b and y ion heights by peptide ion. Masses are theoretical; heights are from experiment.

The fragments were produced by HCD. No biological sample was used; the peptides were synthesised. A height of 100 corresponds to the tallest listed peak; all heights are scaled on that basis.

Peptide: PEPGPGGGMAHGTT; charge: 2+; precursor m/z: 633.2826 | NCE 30
(120.0655,2) = y1+
(221.1132,1) = y2+
(227.1026,28) = b2+
(381.1768,2) = b4+
(415.1936,4) = y4+
(443.1978,21) = y10++
(471.7085,8) = y11++
(478.2296,1) = b5+
(486.2307,2) = y5+
(494.7189,2) = b11++
(520.2349,100) = y12++
(584.7562,3) = y13++
(674.2927,2) = y7+
(731.3141,4) = y8+
(788.3356,4) = y9+
(851.3716,1) = b10+
(885.3883,9) = y10+
(942.4098,8) = y11+
(1039.4625,31) = y12+

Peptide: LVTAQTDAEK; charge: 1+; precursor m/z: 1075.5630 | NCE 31
(147.1128,27) = y1+
(213.1598,32) = b2+
(314.2074,67) = b3+
(347.1925,34) = y3+
(385.2445,39) = b4+
(462.2195,43) = y4+
(513.3031,37) = b5+
(563.2672,92) = y5+
(691.3257,44) = y6+
(762.3629,64) = y7+
(863.4105,100) = y8+
(929.4575,34) = b9+

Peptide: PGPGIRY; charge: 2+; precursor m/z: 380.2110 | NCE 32
(155.0815,22) = b2+
(182.0812,3) = y1+
(303.1739,21) = y5++
(338.1823,4) = y2+
(451.2664,4) = y3+
(508.2878,33) = y4+
(605.3406,41) = y5+
(662.3621,100) = y6+